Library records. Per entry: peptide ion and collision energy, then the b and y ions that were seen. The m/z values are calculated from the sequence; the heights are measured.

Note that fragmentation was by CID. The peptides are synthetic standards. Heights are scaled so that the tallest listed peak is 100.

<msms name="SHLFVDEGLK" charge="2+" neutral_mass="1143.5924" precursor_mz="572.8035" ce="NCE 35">
<MZ>225.098 260.197 281.148 317.218 338.182 350.177 443.209 446.261 460.758 485.251 529.287 561.288 584.319 660.356 699.346 807.425 828.389 885.410 920.509 998.494</MZ>
<rel>51.9 0.4 0.1 7.2 44.9 0.1 0.2 32.7 0.2 9.5 16.5 9.5 4.5 17.8 26.5 78.3 5.7 2.1 100.0 7.0</rel>
<label>"b2" "y2" "y5 2+" "y3" "b3" "b6 2+" "b8 2+" "y4" "y8 2+" "b4" "y9 2+" "y5" "b5" "y6" "b6" "y7" "b7" "b8" "y8" "b9"</label>
</msms>

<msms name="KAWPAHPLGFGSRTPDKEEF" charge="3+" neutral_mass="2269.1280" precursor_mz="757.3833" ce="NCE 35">
<MZ>242.139 295.129 346.187 386.219 394.714 424.171 451.256 479.767 483.271 511.251 552.266 553.301 554.309 581.811 583.278 625.327 656.812 667.293 685.323 691.367 703.378 764.346 788.420 790.391 802.428 858.921 859.942 865.394 894.439 901.504 923.989 942.966 958.526 988.510 1021.495 1036.005 1071.524 1105.594 1108.527 1162.616 1165.548 1312.617 1369.638 1482.722</MZ>
<rel>0.4 1.3 2.2 8.1 0.2 0.5 7.1 2.6 1.5 1.6 10.1 3.3 6.3 1.8 4.7 1.6 0.7 1.8 13.7 52.3 10.1 0.6 3.7 25.1 0.6 16.2 27.8 3.9 7.5 0.5 14.2 100.0 0.5 16.1 0.4 35.3 33.2 0.3 1.5 1.0 4.6 0.2 2.3 0.4</rel>
<label>"b4 2+" "y2" "b6 2+" "b3" "b7 2+" "y3" "b8 2+" "b9 2+" "b4" "y8 2+" "y4" "b10 2+" "b5" "b11 2+" "y10 2+" "b12 2+" "y11 2+" "y5" "y12 2+" "b6" "b13 2+" "y6" "b7" "y14 2+" "b15 2+" "y15 2+" "b16 2+" "y7" "y16 2+" "b8" "b17 2+" "y17 2+" "b9" "b18 2+" "y8" "y18 2+" "y19 2+" "b10" "y9" "b11" "y10" "y11" "y12" "y13"</label>
</msms>

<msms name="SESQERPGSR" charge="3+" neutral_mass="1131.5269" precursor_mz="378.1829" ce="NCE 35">
<MZ>131.579 160.090 175.119 208.616 217.082 262.151 286.667 304.114 319.172 351.188 359.162 407.688 415.217 416.225 432.173 458.733 479.715 523.255 561.215 572.326 717.316 871.390</MZ>
<rel>0.1 0.1 2.3 1.1 26.1 0.7 2.5 1.9 1.3 6.8 5.8 1.1 7.9 6.6 1.5 100.0 2.8 4.5 0.5 0.1 0.5 0.1</rel>
<label>"y2 2+" "y3 2+" "y1" "y4 2+" "b2" "y2" "y5 2+" "b3" "y3" "y6 2+" "b6 2+" "b7 2+" "y7 2+" "y4" "b4" "y8 2+" "b9 2+" "y9 2+" "b5" "y5" "b6" "b8"</label>
</msms>

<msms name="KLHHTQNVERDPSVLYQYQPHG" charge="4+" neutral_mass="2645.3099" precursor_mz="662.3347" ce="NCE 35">
<MZ>190.126 213.098 242.186 249.142 258.656 287.156 301.140 309.180 310.151 320.179 363.193 365.169 373.209 379.245 415.227 430.230 438.210 446.701 453.569 479.764 485.920 503.243 514.931 516.304 520.592 547.953 552.777 563.606 585.648 596.293 601.273 617.352 622.336 634.643 640.003 644.820 677.329 679.850 682.689 702.333 711.012 729.331 737.043 745.410 771.892 779.729 780.384 802.384 821.426 840.079 844.905 859.453 877.968 892.395 894.439 951.461 958.522 959.500 1005.479 1015.490 1023.529 1087.564 1104.547 1134.543 1191.579 1203.073 1217.617 1243.665 1288.632 1358.692</MZ>
<rel>0.1 2.4 0.4 1.5 0.2 0.3 2.1 0.5 8.5 0.1 0.3 2.1 1.8 0.9 0.3 1.0 8.2 14.3 2.6 3.3 0.7 5.7 3.7 3.1 1.3 17.4 1.5 3.8 32.3 1.3 39.4 2.6 2.3 8.1 29.0 6.4 1.7 4.3 20.9 0.7 4.2 20.2 4.7 0.5 10.6 7.7 14.0 4.0 81.2 36.7 3.0 1.4 100.0 26.1 4.0 3.8 0.1 20.5 3.5 1.4 14.5 1.0 0.9 0.6 0.1 0.1 0.1 0.2 0.3 0.1</rel>
<label>"b3 2+" "y2" "b2" "b6 3+" "b4 2+" "b7 3+" "y5 2+" "b5 2+" "y3" "b8 3+" "b9 3+" "y6 2+" "b6 2+" "b3" "b10 3+" "b7 2+" "y4" "y7 2+" "b11 3+" "b8 2+" "b12 3+" "y8 2+" "b13 3+" "b4" "y13 3+" "b14 3+" "y9 2+" "y14 3+" "b15 3+" "y10 2+" "y5" "b5" "b10 2+" "y16 3+" "b16 3+" "y11 2+" "y17 3+" "b11 2+" "b17 3+" "y12 2+" "y18 3+" "y6" "b18 3+" "b6" "b13 2+" "b19 3+" "y13 2+" "y20 3+" "b14 2+" "y21 3+" "y14 2+" "b7" "b15 2+" "y7" "y15 2+" "y16 2+" "b8" "b16 2+" "y8" "y17 2+" "b17 2+" "b9" "y9" "y19 2+" "y10" "y20 2+" "b20 2+" "b10" "y11" "b11"</label>
</msms>